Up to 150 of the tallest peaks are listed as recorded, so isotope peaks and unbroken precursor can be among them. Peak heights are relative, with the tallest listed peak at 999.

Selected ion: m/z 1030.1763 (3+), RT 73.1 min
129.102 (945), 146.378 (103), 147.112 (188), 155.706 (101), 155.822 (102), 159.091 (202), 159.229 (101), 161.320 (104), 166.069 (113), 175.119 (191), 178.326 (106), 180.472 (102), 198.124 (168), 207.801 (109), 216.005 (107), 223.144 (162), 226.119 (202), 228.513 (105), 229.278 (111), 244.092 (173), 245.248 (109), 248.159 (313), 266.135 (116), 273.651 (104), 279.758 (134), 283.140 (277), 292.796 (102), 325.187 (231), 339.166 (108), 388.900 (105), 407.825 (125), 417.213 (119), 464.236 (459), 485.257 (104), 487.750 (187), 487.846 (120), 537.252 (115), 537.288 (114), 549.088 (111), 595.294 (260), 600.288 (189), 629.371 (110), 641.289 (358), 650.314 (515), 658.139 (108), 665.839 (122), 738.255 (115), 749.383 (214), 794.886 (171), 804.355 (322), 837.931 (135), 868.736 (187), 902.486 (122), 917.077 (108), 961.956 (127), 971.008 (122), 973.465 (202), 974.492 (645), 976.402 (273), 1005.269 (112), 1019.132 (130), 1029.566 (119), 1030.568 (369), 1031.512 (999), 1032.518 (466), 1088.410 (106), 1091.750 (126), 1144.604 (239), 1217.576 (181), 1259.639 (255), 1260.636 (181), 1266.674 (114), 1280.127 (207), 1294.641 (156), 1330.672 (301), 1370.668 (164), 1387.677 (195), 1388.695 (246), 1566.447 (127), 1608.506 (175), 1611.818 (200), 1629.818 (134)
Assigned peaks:
y1-H2O: 129.102
y1: 147.112
immonium W: 159.091
internal PQ-CO: 198.124
internal PQ: 226.119
internal QD: 244.092
y2: 248.159
internal GPQ: 283.140
internal PQV: 325.187
y4: 464.236
internal IIEE: 485.257
y8²⁺: 487.750
b11-H2O²⁺: 600.288
b6: 641.289
y5: 650.314
b12²⁺: 665.839
y6: 749.383
b14²⁺: 794.886
b7: 804.355
y8: 974.492
b9: 976.402
y10: 1144.604
b11: 1217.576
y11: 1259.639
y11 M+1: 1260.636
y22-NH3²⁺: 1280.127
b12: 1330.672
y12-NH3: 1370.668
y12: 1387.677
y14-H2O: 1611.818
y14: 1629.818
Top hit: (pyro)-QADSKQYGDKIIEELQDLGPQVWSETK - 0.99
Modified residues: cyclisation to pyroglutamate on the N-terminus
Molecular formula: C136H210N34O48
Calculated mass: 3087.5037 Da
Mass error: +1.1 ppm
Species: Homo sapiens
Precursor neutral mass: 3087.507 Da

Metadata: Biological source: Homo sapiens. Sample conditions: clinical group: histologically normal; time: fetal; material: ovary; extract: basic reversed-phase peptide fractionation; method: basic reversed-phase fractionation, LTQ Orbitrap Elite; fraction: 23. Digestion: trypsin. Fragmentation was done with HCD.